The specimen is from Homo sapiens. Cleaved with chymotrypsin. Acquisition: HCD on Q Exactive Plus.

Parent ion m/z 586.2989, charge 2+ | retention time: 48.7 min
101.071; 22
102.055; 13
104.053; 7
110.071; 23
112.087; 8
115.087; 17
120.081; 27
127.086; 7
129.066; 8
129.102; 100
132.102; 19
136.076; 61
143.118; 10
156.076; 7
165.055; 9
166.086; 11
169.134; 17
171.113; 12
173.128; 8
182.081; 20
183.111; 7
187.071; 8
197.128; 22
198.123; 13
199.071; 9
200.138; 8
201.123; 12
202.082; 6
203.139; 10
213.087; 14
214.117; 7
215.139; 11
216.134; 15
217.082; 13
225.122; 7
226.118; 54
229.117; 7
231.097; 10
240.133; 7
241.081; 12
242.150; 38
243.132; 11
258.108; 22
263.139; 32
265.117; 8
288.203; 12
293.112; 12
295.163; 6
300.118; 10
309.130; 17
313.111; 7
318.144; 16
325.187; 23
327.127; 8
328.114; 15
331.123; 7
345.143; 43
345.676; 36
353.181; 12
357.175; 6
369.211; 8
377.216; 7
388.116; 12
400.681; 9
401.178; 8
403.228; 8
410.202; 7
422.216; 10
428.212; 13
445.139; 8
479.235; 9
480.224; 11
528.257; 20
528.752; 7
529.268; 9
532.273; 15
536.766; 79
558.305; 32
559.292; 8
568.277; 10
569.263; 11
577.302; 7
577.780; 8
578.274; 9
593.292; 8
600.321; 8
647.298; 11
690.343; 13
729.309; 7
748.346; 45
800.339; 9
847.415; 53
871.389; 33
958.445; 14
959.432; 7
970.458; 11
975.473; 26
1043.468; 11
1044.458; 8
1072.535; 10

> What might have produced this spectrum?
VPQVTDEDRL
Probability correct: 0.99
Alternative assignments: nothing close

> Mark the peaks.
{"101.071": "Imm-Q", "102.055": "Imm-E", "112.087": "Imm-R-NH3", "132.102": "y1", "169.134": "a2", "197.128": "b2", "288.203": "y2", "325.187": "b3", "401.178": "EDR internal", "403.228": "y3", "479.235": "y8-H2O++", "528.257": "y9-NH3++", "532.273": "y4", "536.766": "y9++", "647.298": "y5", "748.346": "y6", "847.415": "y7", "958.445": "y8-NH3", "975.473": "y8", "1072.535": "y9"}